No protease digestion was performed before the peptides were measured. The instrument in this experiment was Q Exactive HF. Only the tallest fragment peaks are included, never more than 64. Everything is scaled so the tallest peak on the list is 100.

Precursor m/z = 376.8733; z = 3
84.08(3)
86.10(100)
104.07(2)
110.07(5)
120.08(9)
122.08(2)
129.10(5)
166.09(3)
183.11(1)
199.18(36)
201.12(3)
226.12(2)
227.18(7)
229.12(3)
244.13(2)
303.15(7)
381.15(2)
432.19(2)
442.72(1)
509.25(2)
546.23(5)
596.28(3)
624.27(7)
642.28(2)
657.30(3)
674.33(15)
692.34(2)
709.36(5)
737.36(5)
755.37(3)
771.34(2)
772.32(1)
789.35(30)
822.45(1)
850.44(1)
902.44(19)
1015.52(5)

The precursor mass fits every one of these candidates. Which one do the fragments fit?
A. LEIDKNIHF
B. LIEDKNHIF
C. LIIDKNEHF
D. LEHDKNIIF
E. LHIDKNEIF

Candidate C: LIIDKNEHF.

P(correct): 0.99
Peak labels: 84.08: Imm-K-NH3; 86.10: Imm-L/I; 110.07: Imm-H; 120.08: Imm-F; 166.09: y1+; 199.18: a2+; 201.12: internal ID-CO; 227.18: b2+; 229.12: internal ID; 244.13: internal DK; 303.15: y2+; 381.15: internal NEH; 432.19: y3+; 442.72: y7-H2O++; 509.25: internal KNEH; 546.23: y4+; 657.30: y5-NH3+; 674.33: y5+; 771.34: y6-H2O+; 772.32: y6-NH3+; 789.35: y6+; 902.44: y7+; 1015.52: y8+